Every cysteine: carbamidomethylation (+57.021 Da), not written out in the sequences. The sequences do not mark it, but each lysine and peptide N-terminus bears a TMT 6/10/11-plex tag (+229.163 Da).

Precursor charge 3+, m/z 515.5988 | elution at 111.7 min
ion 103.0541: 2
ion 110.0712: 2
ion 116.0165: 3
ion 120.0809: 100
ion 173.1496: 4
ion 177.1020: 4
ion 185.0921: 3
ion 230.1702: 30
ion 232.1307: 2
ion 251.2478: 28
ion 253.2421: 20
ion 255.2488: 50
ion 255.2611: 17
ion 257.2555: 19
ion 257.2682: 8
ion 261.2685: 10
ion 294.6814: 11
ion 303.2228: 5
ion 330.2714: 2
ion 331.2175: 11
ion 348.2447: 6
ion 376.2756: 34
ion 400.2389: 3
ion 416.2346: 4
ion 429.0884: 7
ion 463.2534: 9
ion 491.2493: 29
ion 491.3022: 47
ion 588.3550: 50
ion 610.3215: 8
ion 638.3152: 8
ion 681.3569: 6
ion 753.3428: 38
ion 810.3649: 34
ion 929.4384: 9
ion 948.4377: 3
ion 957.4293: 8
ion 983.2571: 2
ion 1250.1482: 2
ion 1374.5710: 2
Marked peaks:
* 120.0809 = immonium F
* 230.1702 = tag ion
* 294.6814 = y3^2
* 303.2228 = a1
* 331.2175 = b1
* 376.2756 = y1
* 463.2534 = a2
* 491.2493 = b2
* 491.3022 = y2
* 588.3550 = y3
* 610.3215 = a3
* 638.3152 = b3
* 753.3428 = b4
* 810.3649 = b5
* 929.4384 = a6
* 957.4293 = b6
Candidate: TCFDGFPDK (0.99)
Modifications: only the fixed ones | Formula: C64[13C]8H107N13[15N]2O20S | Mass error: -0.1 ppm | Share of listed intensity explained: 67% | Backbone bonds with an ion: 8 of 8 | Protein: Alpha-1,4 glucan phosphorylase (A0A3Q2CIL7) | Residues: 368-376 | Observed mass: 1543.775 Da | Order not fixed by the main ion series: none

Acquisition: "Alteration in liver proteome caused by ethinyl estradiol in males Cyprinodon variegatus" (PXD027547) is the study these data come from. Species: Cyprinodon variegatus. The sample: run type: fraction series; material: liver; sex: male; TMT mix: 5 ethinyl estradiol 100 ng/L pools and 5 solvent control (DMSO) pools; time: 7 days exposure. The digestion used trypsin. Mass spectrometer: LTQ Orbitrap Elite.